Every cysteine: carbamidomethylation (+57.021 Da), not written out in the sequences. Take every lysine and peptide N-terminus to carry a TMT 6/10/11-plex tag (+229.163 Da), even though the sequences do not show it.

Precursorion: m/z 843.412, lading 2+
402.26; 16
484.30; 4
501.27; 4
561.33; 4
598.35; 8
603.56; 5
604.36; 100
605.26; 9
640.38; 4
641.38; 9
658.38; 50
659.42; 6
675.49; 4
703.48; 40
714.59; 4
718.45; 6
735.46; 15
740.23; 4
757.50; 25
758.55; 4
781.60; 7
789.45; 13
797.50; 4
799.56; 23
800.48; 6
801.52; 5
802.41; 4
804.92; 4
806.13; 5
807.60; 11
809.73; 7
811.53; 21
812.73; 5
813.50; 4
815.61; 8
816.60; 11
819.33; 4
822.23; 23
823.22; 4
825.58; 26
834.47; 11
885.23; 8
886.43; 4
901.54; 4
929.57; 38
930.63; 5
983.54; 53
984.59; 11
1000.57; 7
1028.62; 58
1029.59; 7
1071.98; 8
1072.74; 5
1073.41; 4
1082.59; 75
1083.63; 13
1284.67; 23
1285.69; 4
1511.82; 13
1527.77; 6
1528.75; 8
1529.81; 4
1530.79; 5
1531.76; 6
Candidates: {"GDSDVPEVPPSSDR": "99%"}
Elemental formula: C67[13C]4H113N18[15N]O28 | Theoretical neutral mass: 1684.8107 Da | Matched intensity: 67% | From protein: Phosphatidate cytidylyltransferase 1 (Cds1, P98191)
Peak assignments: 402.26 [b2] | 561.33 [y5] | 604.36 [b4] | 605.26 [b4 isotope] | 640.38 [y6-H2O] | 641.38 [y6-NH3] | 658.38 [y6] | 659.42 [y6 isotope] | 675.49 [a5] | 703.48 [b5] | 757.50 [y7] | 758.55 [y7 isotope] | 800.48 [b6] | 834.47 [precursor-H2O 2+] | 901.54 [a7] | 929.57 [b7] | 930.63 [b7 isotope] | 983.54 [y9] | 984.59 [y9 isotope] | 1000.57 [a8] | 1028.62 [b8] | 1029.59 [b8 isotope] | 1082.59 [y10] | 1083.63 [y10 isotope] | 1284.67 [y12] | 1285.69 [y12 isotope] | 1511.82 [b13]

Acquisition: Organism(s): Mus musculus. Protein cleavage by trypsin. Spectra from Orbitrap Fusion Lumos, fragmentation method CID. The fragment scans are low resolution (about ±0.5 m/z).